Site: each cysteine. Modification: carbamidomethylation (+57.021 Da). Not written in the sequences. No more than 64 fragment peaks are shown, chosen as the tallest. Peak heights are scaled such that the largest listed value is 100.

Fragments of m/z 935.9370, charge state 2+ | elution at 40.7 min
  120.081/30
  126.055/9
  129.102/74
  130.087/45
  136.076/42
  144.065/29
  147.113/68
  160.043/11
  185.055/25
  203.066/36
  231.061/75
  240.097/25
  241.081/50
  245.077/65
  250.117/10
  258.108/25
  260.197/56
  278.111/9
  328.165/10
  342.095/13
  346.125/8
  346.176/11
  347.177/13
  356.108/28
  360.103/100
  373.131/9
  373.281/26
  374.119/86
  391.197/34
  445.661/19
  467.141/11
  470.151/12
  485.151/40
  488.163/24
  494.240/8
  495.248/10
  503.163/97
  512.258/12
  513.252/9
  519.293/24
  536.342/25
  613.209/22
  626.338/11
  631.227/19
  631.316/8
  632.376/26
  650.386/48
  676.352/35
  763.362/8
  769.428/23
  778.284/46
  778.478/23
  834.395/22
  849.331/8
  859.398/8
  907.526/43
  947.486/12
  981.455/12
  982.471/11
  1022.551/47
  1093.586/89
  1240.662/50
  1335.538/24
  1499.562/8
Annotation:
120.081 → Imm-F
129.102 → y1-H2O
130.087 → y1-NH3
136.076 → Imm-Y
144.065 → b1
147.113 → y1
203.066 → int DD-CO
231.061 → int DD
240.097 → int EQ-H2O
241.081 → b2-H2O
245.077 → int DE
250.117 → int NY-CO
258.108 → int EQ
260.197 → y2
278.111 → int NY
342.095 → int DDE-H2O
346.125 → a3
356.108 → b3-H2O
360.103 → int DDE
373.281 → y3
374.119 → b3
391.197 → int NYL
485.151 → b4-H2O
488.163 → int DDEQ
503.163 → b4
519.293 → int KNYL
536.342 → y4
613.209 → b5-H2O
631.227 → b5
650.386 → y5
676.352 → y11-NH3++
778.284 → b6
778.478 → y6
849.331 → b7
907.526 → y7
1022.551 → y8
1093.586 → y9
1240.662 → y10
1335.538 → b11
First choice: (ac)-TDDEQFADEKNYLIK
ID confidence: high
Chemical formula: C82H123N19O31
Mass error: -2.0 ppm
Bond coverage: 13 of 14
From protein: Calcium-binding protein 39-like (CAB39L, Q9H9S4)
Position in protein: 313-327
Observed mass: 1869.859 Da
Order not shown by the fragments: none

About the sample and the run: This sample is of Homo sapiens origin. Cleaved with trypsin. Ion dissociation was performed by HCD.